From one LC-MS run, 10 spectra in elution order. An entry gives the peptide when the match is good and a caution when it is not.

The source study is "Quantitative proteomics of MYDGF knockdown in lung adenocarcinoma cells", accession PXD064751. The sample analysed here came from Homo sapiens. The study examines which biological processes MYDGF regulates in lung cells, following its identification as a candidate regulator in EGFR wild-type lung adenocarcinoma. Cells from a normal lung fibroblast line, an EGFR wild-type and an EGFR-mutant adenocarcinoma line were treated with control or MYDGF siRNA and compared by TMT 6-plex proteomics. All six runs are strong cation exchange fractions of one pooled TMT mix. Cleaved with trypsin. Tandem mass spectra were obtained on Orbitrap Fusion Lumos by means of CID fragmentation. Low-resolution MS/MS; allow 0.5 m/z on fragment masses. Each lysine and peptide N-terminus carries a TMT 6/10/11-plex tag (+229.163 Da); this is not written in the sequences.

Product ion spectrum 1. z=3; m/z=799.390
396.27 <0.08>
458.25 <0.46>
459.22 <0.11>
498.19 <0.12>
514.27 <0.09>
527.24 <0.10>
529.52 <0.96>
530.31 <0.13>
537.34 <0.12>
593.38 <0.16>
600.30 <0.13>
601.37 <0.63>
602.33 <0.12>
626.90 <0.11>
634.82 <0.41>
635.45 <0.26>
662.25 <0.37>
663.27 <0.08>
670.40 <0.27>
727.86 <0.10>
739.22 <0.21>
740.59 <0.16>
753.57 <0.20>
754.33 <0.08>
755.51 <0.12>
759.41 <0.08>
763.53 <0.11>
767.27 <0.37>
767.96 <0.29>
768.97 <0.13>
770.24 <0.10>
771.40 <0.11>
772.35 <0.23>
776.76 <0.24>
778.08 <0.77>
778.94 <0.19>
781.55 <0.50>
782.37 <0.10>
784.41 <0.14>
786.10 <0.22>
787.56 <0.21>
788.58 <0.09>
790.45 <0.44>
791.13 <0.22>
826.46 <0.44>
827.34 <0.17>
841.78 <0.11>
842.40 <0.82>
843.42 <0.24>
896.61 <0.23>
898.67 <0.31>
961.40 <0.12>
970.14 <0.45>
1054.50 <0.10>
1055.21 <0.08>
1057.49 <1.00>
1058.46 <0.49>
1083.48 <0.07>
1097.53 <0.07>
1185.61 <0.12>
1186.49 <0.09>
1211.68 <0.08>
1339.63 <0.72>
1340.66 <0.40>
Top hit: GDAGAP(+15.99)GAPGSQGAPGLQGM(+15.99)PGER
Confidence in the match: 40%
Not ruled out: GDAGAPGAP(+15.99)GSQGAPGLQGM(+15.99)PGER (30%)
The peaks do not settle the modification site.
Ions assigned (top candidate):
1057.49 → y10
529.52 → y10++
842.40 → b8
778.08 → y16++
1339.63 → b14
601.37 → b5
1058.46 → y10 iso1
458.25 → y4
970.14 → b20++
790.45 → y7
634.82 → b13++
1340.66 → b14 iso1
662.25 → y6
898.67 → y19++
670.40 → b14++
843.42 → b8 iso1
772.35 → y7-H2O
896.61 → b19++
593.38 → y12++
602.33 → b5 iso1
1185.61 → y12
771.40 → b7
841.78 → y18++
459.22 → y4 iso1
1186.49 → y12 iso1
663.27 → y6 iso1
1211.68 → b12
1083.48 → b11

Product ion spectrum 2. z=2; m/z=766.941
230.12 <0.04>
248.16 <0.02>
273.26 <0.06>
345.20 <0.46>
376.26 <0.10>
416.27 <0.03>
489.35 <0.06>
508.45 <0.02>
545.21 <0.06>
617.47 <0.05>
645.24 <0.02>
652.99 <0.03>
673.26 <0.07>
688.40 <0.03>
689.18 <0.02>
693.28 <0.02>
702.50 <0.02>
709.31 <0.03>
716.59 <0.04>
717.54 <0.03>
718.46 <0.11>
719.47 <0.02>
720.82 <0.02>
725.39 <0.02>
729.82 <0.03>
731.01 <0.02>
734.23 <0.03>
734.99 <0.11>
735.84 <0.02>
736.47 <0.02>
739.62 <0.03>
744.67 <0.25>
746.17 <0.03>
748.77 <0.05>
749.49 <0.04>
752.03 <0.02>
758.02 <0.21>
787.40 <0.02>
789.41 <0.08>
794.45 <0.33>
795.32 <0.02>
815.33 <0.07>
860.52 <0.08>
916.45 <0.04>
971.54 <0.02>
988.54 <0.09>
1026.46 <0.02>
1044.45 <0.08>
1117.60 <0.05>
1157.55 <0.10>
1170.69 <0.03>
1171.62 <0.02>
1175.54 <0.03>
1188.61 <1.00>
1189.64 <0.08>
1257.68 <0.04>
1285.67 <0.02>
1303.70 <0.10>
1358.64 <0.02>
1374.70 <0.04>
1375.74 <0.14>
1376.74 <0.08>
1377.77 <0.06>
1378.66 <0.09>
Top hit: N(+0.98)AEQAATQLK
Confidence in the match: 99%
Not ruled out: none in contention
Molecular formula: C60[13C]8H115N15[15N]2O22
Cleavages seen: 9 of 9
Protein: Kinectin (KTN1, Q86UP2)
Location: 478-487
Protein's organism: Homo sapiens
Ions assigned:
1188.61 → y9
345.20 → b1
758.02 → precursor-H2O++
718.46 → y4
1157.55 → b9
376.26 → y1
988.54 → y7
860.52 → y6
789.41 → y5
1044.45 → b8
1189.64 → y9 iso1
673.26 → b4
815.33 → b6
489.35 → y2
545.21 → b3
1117.60 → y8
617.47 → y3
916.45 → b7
1170.69 → y9-H2O
416.27 → b2
1026.46 → b8-H2O
971.54 → y7-NH3
719.47 → y4 iso1

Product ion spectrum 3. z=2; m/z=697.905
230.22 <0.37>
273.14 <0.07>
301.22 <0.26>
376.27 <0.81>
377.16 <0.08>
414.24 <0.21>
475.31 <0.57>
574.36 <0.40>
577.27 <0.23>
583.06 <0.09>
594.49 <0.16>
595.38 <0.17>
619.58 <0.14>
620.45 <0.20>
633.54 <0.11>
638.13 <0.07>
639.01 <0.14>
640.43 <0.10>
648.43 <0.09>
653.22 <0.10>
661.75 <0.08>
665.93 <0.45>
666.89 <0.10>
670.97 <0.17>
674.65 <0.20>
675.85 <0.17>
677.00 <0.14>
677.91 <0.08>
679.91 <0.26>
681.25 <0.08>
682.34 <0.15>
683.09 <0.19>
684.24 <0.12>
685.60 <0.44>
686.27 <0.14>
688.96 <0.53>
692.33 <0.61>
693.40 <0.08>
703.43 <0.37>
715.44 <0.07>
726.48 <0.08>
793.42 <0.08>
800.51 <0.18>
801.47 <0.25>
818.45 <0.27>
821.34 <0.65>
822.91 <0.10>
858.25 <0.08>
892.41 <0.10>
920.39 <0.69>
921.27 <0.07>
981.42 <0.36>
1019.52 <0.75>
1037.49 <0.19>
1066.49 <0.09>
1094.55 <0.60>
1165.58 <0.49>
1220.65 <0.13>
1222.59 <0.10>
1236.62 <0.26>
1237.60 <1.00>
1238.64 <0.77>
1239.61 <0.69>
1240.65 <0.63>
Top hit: ALM(+31.99)DEVVK
Confidence in the match: 90%
Not ruled out: none in contention
Molecular formula: C55[13C]8H109N11[15N]2O19S
Cleavages seen: 7 of 7
Protein: Phosphoglycerate kinase 1 (PGK1, P00558)
Location: 354-361
Protein's organism: Homo sapiens
Ions assigned:
376.27 → y1
1019.52 → b7
920.39 → b6
821.34 → b5
692.33 → b4
1094.55 → y7
475.31 → y2
688.96 → precursor-H2O++
574.36 → y3
703.43 → y4
981.42 → y6
818.45 → y5
301.22 → b1
801.47 → y5-NH3
577.27 → b3
414.24 → b2
892.41 → a6
693.40 → b4 iso1
377.16 → y1 iso1
273.14 → a1
921.27 → b6 iso1

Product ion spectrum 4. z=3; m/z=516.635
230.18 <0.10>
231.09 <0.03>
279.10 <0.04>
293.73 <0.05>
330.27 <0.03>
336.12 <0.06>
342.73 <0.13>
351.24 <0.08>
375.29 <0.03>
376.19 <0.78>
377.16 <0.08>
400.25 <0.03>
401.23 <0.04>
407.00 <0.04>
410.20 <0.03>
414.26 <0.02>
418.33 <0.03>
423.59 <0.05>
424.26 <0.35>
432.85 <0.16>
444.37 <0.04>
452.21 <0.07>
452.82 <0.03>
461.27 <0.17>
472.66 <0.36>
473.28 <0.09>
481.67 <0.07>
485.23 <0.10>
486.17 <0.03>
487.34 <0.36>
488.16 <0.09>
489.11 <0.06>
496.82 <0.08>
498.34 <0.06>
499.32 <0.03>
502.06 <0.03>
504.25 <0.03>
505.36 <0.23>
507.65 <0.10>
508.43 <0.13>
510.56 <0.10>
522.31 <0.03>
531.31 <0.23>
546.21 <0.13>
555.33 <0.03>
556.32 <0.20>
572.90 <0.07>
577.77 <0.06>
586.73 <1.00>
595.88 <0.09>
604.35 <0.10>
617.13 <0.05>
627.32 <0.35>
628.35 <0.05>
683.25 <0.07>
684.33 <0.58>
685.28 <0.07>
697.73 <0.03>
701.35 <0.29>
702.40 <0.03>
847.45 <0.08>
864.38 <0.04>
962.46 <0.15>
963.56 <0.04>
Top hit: ALAAAGYD(-18.01)VEK
Confidence in the match: 60%
Not ruled out: ALAAAGYDVE(-18.01)K (30%)
The peaks do not settle the modification site.
Ions assigned (top candidate):
586.73 → b10++
376.19 → y1
684.33 → b6
472.66 → b8++
424.26 → b7++
627.32 → b5
701.35 → y4
505.36 → y2
556.32 → b4
461.27 → y6++
432.85 → y5++
342.73 → b6++
604.35 → y3
510.56 → precursor-H2O+++
485.23 → b3
847.45 → b7
496.82 → y7++
377.16 → y1 iso1
685.28 → b6 iso1
628.35 → b5 iso1
864.38 → y5
522.31 → b9++
486.17 → b3 iso1
702.40 → y4 iso1
414.26 → b2

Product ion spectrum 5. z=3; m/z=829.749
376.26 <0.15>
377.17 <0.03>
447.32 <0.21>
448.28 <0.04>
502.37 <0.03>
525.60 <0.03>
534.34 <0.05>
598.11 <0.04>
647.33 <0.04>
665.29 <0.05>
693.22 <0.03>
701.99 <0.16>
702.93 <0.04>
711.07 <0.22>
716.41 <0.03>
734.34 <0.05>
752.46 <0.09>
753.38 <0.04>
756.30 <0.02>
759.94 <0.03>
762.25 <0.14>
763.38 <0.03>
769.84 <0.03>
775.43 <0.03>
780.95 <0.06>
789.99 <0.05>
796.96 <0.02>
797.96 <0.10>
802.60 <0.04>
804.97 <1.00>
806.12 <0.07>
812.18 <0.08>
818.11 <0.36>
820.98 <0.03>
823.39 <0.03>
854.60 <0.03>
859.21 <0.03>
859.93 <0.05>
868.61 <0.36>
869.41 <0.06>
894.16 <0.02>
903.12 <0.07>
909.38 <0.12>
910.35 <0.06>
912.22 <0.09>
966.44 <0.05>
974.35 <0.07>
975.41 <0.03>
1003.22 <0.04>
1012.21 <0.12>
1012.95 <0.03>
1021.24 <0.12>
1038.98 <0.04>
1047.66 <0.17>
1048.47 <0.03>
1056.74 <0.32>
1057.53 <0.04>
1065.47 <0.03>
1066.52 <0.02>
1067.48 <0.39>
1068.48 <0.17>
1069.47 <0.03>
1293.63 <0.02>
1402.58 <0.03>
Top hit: M(+15.99)ASNIFGTPEENQASW(+31.99)AK
Confidence in the match: 90%
Not ruled out: none in contention
Molecular formula: C102[13C]8H169N25[15N]2O36S
Cleavages seen: 11 of 17
Protein: Jupiter microtubule associated homolog 1 (JPT1, Q9UK76)
Location: 47-64
Protein's organism: Homo sapiens
Ions assigned:
1067.48 → b8
868.61 → b14++
1056.74 → b17++
711.07 → y10++
447.32 → y2
1068.48 → b8 iso1
1047.66 → b17-H2O++ or y17-NH3++
701.99 → y10-H2O++
376.26 → y1
762.25 → b5
909.38 → b6
1012.21 → b16-H2O++ or y16-NH3++
1021.24 → b16++
912.22 → b15++
752.46 → y4
910.35 → b6 iso1
789.99 → y12++
665.29 → y3
966.44 → b7
753.38 → y4 iso1
763.38 → b5 iso1
823.39 → y5
1065.47 → y7
1293.63 → b10

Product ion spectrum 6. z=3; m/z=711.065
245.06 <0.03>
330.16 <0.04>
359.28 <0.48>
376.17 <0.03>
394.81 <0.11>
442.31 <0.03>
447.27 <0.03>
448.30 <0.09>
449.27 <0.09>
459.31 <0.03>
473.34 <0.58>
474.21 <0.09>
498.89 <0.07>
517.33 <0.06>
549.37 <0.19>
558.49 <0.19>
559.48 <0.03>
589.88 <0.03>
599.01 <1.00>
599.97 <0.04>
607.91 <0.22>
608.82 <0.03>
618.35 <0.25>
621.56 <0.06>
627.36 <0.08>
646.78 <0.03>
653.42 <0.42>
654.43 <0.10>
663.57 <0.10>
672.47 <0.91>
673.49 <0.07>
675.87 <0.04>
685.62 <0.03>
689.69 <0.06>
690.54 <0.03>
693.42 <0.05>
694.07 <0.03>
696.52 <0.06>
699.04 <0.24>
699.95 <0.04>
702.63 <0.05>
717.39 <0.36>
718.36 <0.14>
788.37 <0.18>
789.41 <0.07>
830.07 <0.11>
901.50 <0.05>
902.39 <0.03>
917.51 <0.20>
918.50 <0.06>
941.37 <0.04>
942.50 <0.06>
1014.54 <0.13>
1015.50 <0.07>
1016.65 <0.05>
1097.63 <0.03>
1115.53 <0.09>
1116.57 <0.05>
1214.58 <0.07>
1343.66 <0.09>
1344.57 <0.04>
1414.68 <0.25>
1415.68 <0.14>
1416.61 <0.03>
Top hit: SLSPEGTLTVEAPM(+15.99)PK
Confidence in the match: 95%
Not ruled out: none in contention
Molecular formula: C88[13C]8H161N19[15N]2O30S
Cleavages seen: 9 of 15
Protein: Heat shock protein beta-1 (HSPB1, P04792)
Location: 156-171
Protein's organism: Homo sapiens
Ions assigned:
599.01 → b10-H2O++
672.47 → b11++
473.34 → y2
359.28 → y4++
717.39 → y4
1414.68 → b12
699.04 → b12-H2O++
607.91 → b10++
917.51 → y6
558.49 → b9++
549.37 → b9-H2O++
788.37 → y5
1415.68 → b12 iso1
718.36 → y4 iso1
1014.54 → b8
830.07 → b14++
394.81 → y5++
663.57 → b11-H2O++
1115.53 → b9
1343.66 → b11
474.21 → y2 iso1
1214.58 → b10
789.41 → y5 iso1
1015.50 → b8 iso1
498.89 → b8-H2O++
517.33 → b3
918.50 → y6 iso1
901.50 → b7
1116.57 → b9 iso1
1344.57 → b11 iso1
1097.63 → b9-H2O
376.17 → y1
459.31 → y6++
902.39 → b7 iso1

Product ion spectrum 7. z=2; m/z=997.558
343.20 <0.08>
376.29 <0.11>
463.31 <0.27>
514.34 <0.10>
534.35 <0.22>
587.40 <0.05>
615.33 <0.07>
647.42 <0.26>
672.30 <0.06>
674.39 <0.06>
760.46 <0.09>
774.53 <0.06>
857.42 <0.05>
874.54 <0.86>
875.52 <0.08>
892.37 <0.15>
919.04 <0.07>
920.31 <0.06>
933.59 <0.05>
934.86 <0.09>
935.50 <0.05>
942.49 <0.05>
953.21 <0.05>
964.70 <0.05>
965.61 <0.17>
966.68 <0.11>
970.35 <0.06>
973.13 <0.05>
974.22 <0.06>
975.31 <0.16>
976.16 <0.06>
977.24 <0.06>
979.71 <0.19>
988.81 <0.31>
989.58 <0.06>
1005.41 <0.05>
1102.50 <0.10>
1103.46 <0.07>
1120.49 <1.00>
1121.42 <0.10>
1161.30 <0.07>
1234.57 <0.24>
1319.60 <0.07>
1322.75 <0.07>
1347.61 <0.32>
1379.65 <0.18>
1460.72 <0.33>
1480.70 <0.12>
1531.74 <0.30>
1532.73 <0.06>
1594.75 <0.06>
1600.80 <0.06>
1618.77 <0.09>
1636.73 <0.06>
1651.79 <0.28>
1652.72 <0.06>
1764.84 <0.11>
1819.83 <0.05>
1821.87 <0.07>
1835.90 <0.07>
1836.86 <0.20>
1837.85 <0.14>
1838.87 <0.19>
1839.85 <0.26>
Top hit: IGNTGGM(+31.99)LDNILASK
Confidence in the match: 85%
Not ruled out: none in contention
Molecular formula: C79[13C]8H150N20[15N]2O28S
Cleavages seen: 13 of 14
Protein: ATP-citrate synthase (ACLY, P53396)
Location: 636-650
Protein's organism: Homo sapiens
Ions assigned:
1120.49 → b9
874.54 → y6
1460.72 → b12
1347.61 → b11
988.81 → precursor-H2O++
1531.74 → b13
1651.79 → y14
463.31 → y2
647.42 → y4
1234.57 → b10
534.35 → y3
1379.65 → y11
892.37 → b7
1480.70 → y12
376.29 → y1
1102.50 → b9-H2O or y8
514.34 → b3
1121.42 → b9 iso1
760.46 → y5
1618.77 → b14
875.52 → y6 iso1
343.20 → b1
1319.60 → a11
615.33 → b4
1322.75 → y10
1600.80 → b14-H2O
672.30 → b5
1652.72 → y14 iso1
1594.75 → y13
1532.73 → b13 iso1
587.40 → a4
1005.41 → b8
857.42 → y6-NH3

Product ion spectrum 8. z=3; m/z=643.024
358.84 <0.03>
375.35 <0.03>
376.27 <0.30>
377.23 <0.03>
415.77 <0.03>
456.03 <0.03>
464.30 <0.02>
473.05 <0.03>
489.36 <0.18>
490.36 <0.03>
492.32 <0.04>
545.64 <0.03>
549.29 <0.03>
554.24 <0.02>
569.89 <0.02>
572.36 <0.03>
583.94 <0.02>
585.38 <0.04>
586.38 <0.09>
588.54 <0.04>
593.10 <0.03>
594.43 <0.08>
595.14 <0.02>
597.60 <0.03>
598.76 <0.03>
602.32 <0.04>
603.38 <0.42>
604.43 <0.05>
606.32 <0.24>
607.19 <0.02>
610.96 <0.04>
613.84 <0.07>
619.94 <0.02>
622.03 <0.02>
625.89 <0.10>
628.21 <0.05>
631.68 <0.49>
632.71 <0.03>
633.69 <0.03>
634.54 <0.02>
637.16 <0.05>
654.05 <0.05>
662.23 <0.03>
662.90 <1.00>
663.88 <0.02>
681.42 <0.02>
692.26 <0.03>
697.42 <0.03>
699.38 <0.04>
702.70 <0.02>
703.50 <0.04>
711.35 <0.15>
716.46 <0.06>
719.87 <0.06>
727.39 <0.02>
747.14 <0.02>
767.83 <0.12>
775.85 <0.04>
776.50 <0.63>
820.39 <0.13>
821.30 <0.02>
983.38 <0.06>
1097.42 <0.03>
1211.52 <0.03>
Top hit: W(+31.99)MIQYNNLNLK
Confidence in the match: 50%
Not ruled out: WM(+31.99)IQYNNLNLK (40%)
The peaks do not settle the modification site.
Protein: C-1-tetrahydrofolate synthase, cytoplasmic (MTHFD1, P11586)
Location: 303-313
Protein's organism: Homo sapiens
Ions assigned (top candidate):
662.90 → b8++
776.50 → b10++
603.38 → y3
376.27 → y1
606.32 → b7++
489.36 → y2
820.39 → b4
767.83 → b10-H2O++ or b10-NH3++
586.38 → y3-NH3
719.87 → b9++
716.46 → y4
983.38 → b5
604.43 → y3 iso1
585.38 → y3-H2O
492.32 → b5++
1097.42 → b6
1211.52 → b7
692.26 → b3
490.36 → y2 iso1
377.23 → y1 iso1
415.77 → y5++
549.29 → b6++
554.24 → y7++
821.30 → b4 iso1

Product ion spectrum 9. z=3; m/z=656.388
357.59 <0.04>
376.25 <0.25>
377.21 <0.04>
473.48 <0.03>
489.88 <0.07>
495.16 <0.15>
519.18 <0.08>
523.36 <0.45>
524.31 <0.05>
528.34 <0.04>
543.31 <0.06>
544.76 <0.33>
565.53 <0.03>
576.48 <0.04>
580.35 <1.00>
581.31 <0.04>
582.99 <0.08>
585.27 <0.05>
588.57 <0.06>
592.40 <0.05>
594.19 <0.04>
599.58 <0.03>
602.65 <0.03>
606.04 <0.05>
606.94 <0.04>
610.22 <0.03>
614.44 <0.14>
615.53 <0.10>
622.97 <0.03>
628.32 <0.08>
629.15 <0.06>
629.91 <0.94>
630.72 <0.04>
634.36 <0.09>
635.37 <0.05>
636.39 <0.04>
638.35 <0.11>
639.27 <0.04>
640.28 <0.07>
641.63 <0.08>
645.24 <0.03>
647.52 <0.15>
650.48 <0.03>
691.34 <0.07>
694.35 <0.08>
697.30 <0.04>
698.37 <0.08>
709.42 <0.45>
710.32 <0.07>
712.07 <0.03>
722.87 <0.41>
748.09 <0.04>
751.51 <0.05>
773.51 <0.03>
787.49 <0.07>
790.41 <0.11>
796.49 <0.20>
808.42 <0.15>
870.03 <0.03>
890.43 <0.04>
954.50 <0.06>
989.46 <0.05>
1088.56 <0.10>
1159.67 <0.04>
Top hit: M(+15.99)FGIPVVVAVN(+0.98)AFK
Confidence in the match: 98%
Not ruled out: none in contention
Molecular formula: C88[13C]8H153N17[15N]2O22S
Cleavages seen: 8 of 13
Protein: C-1-tetrahydrofolate synthase, cytoplasmic (MTHFD1, P11586)
Location: 747-760
Protein's organism: Homo sapiens
Ions assigned:
580.35 → b9++
629.91 → b10++
709.42 → y4
523.36 → y2
722.87 → b12++ or y12++
544.76 → b8++
376.25 → y1
495.16 → b7++
808.42 → y5
790.41 → y5-H2O
1088.56 → b8
694.35 → b4
691.34 → y4-H2O
710.32 → y4 iso1
489.88 → y7++
989.46 → b7
890.43 → b6
1159.67 → b9

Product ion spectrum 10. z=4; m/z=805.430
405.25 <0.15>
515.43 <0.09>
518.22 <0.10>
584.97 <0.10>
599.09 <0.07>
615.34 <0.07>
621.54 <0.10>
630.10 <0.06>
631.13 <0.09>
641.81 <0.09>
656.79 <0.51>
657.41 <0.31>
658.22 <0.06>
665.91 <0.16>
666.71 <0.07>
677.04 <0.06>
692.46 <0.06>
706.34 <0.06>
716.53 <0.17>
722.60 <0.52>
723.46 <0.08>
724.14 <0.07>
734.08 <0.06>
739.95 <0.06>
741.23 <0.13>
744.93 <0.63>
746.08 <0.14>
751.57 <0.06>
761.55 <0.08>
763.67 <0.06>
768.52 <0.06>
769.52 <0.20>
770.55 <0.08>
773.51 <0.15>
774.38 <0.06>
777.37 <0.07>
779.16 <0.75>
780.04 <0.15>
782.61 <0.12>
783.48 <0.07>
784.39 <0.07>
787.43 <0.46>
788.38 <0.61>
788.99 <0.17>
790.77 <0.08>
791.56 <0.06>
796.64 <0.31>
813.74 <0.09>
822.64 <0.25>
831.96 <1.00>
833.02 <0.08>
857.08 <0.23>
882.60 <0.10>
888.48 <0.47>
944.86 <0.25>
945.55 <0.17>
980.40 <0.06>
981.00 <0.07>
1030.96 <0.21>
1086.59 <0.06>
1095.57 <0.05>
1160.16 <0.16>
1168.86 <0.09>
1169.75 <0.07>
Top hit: DLVVLLFETALLSSGFSLEDPQTHSN(+0.98)R
Confidence in the match: 80%
Not ruled out: DLVVLLFETALLSSGFSLEDPQ(+0.98)THSNR (10%)
The peaks do not settle the modification site.
Protein: Heat shock protein HSP 90-beta (HSP90AB1, P08238)
Location: 653-679
Protein's organism: Homo sapiens
Ions assigned (top candidate):
831.96 → y15++
744.93 → y13++
788.38 → y14++
722.60 → b11++
888.48 → y16++
822.64 → b13++
944.86 → y17++
857.08 → b14-H2O++
1030.96 → y19++
769.52 → b5
716.53 → y12++
1160.16 → y21-H2O++
882.60 → b6
1168.86 → y21++
813.74 → b13-H2O++
770.55 → b5 iso1
615.34 → y5
980.40 → y18++
751.57 → b5-H2O
1095.57 → y20++